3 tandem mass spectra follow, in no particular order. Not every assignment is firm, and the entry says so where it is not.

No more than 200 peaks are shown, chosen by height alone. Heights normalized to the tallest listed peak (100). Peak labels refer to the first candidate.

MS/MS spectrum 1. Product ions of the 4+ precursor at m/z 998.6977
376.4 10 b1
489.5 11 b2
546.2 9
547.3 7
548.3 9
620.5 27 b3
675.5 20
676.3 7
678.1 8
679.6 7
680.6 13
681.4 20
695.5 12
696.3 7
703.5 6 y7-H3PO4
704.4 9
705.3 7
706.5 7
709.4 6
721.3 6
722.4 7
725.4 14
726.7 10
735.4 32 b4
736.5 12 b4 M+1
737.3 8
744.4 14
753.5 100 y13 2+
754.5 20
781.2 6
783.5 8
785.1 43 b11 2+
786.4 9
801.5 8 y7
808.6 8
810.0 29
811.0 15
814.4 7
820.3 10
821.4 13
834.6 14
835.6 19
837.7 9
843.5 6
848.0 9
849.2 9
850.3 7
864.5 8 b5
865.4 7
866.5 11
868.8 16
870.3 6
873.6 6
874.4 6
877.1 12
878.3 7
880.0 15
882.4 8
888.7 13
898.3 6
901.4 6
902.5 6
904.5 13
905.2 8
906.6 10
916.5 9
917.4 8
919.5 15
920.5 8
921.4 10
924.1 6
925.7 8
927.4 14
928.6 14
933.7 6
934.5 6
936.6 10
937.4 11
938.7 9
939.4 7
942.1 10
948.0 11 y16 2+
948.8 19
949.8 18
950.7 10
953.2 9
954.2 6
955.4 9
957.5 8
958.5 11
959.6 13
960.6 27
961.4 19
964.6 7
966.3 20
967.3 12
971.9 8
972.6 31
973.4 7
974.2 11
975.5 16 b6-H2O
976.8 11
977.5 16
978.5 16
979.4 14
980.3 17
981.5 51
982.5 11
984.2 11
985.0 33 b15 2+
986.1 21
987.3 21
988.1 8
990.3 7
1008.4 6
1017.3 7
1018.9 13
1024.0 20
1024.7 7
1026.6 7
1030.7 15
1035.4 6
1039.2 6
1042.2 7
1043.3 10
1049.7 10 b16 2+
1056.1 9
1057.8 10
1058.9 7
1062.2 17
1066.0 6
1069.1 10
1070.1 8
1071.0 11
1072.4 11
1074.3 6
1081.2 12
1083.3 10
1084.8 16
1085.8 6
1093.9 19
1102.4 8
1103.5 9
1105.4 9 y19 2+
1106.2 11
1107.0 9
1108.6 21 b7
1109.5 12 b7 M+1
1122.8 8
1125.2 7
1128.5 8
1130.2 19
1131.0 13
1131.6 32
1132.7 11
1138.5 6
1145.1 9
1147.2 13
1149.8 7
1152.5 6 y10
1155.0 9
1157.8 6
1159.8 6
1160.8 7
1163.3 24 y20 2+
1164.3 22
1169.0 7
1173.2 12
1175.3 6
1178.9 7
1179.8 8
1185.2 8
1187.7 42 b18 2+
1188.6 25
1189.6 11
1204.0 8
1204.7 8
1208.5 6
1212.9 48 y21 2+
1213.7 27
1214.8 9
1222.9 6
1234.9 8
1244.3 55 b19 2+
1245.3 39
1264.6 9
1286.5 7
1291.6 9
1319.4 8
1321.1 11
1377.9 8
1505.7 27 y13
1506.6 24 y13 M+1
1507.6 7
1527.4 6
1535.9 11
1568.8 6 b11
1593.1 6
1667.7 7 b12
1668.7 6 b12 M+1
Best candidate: [+304.2071]-ALMDEEDMDDVVDADEYLIPQQGFFSS[+79.9663]PSTSR
Match probability: 0.60
Other candidates: [+304.2071]-ALMDEEDMDDVVDADEYLIPQQGFFS[+79.9663]SPSTSR, 0.10; [+304.2071]-ALMDEEDMDDVVDADEYLIPQQGFFSSPSTS[+79.9663]R, 0.05; [+304.2071]-ALMDEEDMDDVVDADEYLIPQQGFFSSPS[+79.9663]TSR, 0.05
Localization is not certain.
Protein: Epidermal growth factor receptor (EGFR, P00533) | Precursor neutral mass: 3990.762 Da

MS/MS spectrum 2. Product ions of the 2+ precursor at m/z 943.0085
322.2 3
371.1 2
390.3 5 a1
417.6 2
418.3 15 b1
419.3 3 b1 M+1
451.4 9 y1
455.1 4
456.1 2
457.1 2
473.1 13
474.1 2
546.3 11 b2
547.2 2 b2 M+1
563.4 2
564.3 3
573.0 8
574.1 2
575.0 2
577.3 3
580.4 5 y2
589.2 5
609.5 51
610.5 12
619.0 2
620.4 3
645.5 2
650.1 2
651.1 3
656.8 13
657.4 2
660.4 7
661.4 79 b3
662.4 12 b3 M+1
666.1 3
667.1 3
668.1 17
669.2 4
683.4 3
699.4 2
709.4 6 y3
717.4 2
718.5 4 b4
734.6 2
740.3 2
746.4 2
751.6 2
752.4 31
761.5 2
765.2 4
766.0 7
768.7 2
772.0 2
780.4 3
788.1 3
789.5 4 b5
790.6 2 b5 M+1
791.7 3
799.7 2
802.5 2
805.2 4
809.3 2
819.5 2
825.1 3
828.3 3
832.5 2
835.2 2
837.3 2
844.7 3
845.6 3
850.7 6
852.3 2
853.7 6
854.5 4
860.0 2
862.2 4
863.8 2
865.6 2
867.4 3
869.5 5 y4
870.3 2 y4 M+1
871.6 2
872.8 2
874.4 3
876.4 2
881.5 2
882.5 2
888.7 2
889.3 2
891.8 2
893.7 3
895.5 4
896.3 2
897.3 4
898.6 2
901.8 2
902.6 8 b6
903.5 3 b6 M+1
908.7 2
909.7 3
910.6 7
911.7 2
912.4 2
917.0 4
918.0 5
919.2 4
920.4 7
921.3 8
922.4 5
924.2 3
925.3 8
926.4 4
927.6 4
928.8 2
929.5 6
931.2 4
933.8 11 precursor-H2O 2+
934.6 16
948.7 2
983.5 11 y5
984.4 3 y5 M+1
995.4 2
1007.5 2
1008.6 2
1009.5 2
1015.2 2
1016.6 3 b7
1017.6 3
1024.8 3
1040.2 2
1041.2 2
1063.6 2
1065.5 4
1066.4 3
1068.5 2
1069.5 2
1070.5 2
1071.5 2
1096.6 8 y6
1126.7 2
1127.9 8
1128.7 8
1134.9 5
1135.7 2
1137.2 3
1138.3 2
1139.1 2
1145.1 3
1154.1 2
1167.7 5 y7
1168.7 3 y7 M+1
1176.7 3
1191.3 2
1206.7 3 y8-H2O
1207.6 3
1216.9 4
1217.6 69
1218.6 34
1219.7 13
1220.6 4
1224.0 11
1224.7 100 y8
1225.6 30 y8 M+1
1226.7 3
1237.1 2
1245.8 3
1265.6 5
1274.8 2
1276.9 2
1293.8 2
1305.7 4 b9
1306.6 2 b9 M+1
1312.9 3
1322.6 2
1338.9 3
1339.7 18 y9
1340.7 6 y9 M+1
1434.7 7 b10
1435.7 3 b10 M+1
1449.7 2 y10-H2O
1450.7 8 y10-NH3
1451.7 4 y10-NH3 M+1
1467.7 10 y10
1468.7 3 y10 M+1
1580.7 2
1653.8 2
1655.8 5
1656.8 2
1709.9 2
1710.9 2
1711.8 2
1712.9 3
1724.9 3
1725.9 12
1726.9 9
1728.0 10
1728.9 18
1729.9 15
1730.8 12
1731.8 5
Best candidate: [+304.2071]-IQN[+0.9840]GALNC[+57.0215]EEK[+304.2071]
Match probability: 0.99
Mods: a TMTpro tag on the N-terminus, deamidation on N3, carbamidomethylation on C8 and a TMTpro tag on K11 | Backbone bonds with an ion: 10 of 10 | Protein: Microtubule-actin cross-linking factor 1, isoforms 1/2/3/4/5 (MACF1, Q9UPN3) | Precursor neutral mass: 1884.002 Da

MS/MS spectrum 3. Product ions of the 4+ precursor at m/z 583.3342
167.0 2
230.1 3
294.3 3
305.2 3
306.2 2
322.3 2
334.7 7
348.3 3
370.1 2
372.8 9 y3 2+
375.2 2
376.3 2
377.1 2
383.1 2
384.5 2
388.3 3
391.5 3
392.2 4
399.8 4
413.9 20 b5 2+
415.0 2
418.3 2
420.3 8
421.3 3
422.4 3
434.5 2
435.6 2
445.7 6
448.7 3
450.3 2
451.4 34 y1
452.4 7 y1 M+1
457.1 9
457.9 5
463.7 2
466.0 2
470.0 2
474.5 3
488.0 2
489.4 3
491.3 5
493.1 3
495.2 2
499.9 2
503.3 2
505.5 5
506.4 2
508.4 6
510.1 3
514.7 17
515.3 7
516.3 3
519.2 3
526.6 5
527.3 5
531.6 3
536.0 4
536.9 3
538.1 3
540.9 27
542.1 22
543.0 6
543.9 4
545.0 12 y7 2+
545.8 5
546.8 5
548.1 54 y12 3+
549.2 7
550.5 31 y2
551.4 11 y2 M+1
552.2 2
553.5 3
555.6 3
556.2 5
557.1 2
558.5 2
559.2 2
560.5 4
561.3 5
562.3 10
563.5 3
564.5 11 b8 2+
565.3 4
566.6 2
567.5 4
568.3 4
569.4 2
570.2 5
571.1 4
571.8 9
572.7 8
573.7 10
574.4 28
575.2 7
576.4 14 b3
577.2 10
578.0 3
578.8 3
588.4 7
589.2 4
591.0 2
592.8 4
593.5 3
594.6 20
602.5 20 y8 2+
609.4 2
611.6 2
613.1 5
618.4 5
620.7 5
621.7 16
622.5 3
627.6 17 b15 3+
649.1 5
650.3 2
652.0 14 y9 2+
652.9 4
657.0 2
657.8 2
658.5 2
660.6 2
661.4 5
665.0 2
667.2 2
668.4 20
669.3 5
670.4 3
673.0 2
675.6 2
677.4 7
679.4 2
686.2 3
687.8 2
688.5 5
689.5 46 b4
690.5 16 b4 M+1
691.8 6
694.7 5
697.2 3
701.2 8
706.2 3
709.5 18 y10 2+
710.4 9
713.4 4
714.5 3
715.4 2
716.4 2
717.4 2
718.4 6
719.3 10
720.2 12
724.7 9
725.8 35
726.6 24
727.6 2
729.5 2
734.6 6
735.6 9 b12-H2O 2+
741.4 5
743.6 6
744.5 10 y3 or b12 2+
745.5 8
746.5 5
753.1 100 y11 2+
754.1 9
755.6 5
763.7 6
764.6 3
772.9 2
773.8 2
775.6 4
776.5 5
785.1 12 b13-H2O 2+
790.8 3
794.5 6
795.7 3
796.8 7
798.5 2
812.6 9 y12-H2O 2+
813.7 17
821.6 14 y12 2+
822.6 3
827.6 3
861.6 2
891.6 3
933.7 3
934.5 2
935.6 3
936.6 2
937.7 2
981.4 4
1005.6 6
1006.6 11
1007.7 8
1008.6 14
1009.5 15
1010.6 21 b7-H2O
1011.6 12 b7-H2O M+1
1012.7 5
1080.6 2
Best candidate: [+304.2071]-TVAIHSDVDASSVH[+57.0215]VK[+304.2071]
Match probability: 0.90
Mods: a TMTpro tag on the N-terminus, carbamidomethylation on H14 and a TMTpro tag on K16 | Backbone bonds with an ion: 10 of 15 | Protein: Propionyl-CoA carboxylase alpha chain, mitochondrial (PCCA, P05165) | Precursor neutral mass: 2329.308 Da

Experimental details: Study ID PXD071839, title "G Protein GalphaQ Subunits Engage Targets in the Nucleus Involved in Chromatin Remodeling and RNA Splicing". Source organism: Homo sapiens. The proteins underwent trypsin digestion. Spectra were recorded on Orbitrap Fusion using CID fragmentation. Low-resolution MS/MS; allow 0.5 m/z on fragment masses.